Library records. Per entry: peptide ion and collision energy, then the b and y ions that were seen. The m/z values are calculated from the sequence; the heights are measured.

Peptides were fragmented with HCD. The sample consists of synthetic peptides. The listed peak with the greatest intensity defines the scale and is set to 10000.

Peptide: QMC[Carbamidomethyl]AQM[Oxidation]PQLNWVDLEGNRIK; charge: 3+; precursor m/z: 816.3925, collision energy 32
147.113, 3171 = y1
260.106, 1213 = b2
420.137, 1790 = b3
522.296, 1144 = y9 2+
587.362, 4766 = y5
716.405, 3010 = y6
766.268, 1396 = b6
829.489, 4282 = y7
841.455, 10000 = y14 2+
914.972, 2156 = y15 2+
944.516, 8633 = y8
1043.584, 5854 = y9
1094.536, 1620 = y18 2+
1229.664, 3022 = y10
1343.707, 3618 = y11
1584.849, 1309 = y13
1681.902, 1304 = y14

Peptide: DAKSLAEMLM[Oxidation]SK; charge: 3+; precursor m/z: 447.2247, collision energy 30
147.113, 6504 = y1
187.071, 511 = b2
234.145, 4177 = y2
247.636, 435 = y4 2+
315.166, 525 = b3
381.180, 4973 = y3
402.198, 1514 = b4
494.264, 10000 = y4
515.282, 4287 = b5
577.301, 597 = y10 2+
586.320, 4446 = b6
625.305, 6855 = y5
715.362, 3159 = b7
754.347, 2769 = y6

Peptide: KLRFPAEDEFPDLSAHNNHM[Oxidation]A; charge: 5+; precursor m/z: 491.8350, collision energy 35
237.090, 1625 = y2
242.186, 174 = b2
321.708, 189 = b5 2+
357.227, 930 = b6 2+
370.151, 682 = y6 2+
374.149, 568 = y3
398.287, 445 = b3
405.669, 354 = y7 2+
408.181, 4084 = y11 3+
421.748, 1737 = b7 2+
449.185, 1201 = y8 2+
479.261, 8613 = b8 2+
488.192, 287 = y4
505.727, 1763 = y9 2+
543.783, 10000 = b9 2+
545.356, 287 = b4
563.241, 1918 = y10 2+
602.235, 811 = y5
611.767, 4143 = y11 2+
617.317, 1649 = b10 2+
713.446, 461 = b6
739.294, 660 = y6
810.331, 397 = y7
842.488, 577 = b7
897.363, 469 = y8
957.515, 1040 = b8
1010.447, 172 = y9
1086.558, 589 = b9